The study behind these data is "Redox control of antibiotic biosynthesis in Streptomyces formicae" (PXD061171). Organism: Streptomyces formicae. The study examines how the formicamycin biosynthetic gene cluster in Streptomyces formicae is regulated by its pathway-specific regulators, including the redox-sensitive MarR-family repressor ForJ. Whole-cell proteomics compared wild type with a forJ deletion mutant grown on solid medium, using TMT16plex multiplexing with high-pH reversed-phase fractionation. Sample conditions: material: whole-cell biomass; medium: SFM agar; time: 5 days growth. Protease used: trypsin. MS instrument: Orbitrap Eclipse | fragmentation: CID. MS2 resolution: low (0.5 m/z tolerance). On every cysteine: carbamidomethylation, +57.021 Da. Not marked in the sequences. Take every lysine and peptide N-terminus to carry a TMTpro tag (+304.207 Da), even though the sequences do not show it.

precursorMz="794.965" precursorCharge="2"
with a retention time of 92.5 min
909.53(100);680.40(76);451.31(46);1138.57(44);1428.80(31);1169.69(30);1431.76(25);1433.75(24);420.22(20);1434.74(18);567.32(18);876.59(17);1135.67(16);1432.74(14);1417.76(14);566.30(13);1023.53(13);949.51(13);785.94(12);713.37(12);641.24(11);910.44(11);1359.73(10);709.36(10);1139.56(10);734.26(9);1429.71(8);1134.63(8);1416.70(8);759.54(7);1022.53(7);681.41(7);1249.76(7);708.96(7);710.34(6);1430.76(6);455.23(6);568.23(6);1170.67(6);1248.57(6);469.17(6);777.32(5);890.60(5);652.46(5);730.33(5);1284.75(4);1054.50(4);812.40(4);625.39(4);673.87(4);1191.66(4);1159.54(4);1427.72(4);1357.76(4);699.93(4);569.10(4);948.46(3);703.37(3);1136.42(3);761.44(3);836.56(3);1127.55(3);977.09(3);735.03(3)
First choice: DFLPVFDK - very high
Molecular formula: C64[13C]14H119N11[15N]4O19
Calculated mass: 1587.9158 Da
Intensity explained: 59%
Backbone bonds with an ion: 7 of 7
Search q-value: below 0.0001
From protein: Uncharacterized protein (KY5_6373, A0A291QI48)
Location: 390-397
Observed mass: 1587.915 Da
Order not shown by the fragments: none
Matched peaks: 420.22 b1 | 451.31 y1 | 455.23 y5++ | 566.30 y2 | 567.32 b2 | 568.23 b2 M+1 | 652.46 a3 | 680.40 b3 | 681.41 b3 M+1 | 713.37 y3 | 759.54 b4-H2O | 777.32 b4 | 785.94 p-H2O++ | 812.40 y4 | 876.59 b5 | 909.53 y5 | 910.44 y5 M+1 | 1022.53 y6 | 1023.53 b6 | 1138.57 b7 | 1139.56 b7 M+1 | 1169.69 y7 | 1170.67 y7 M+1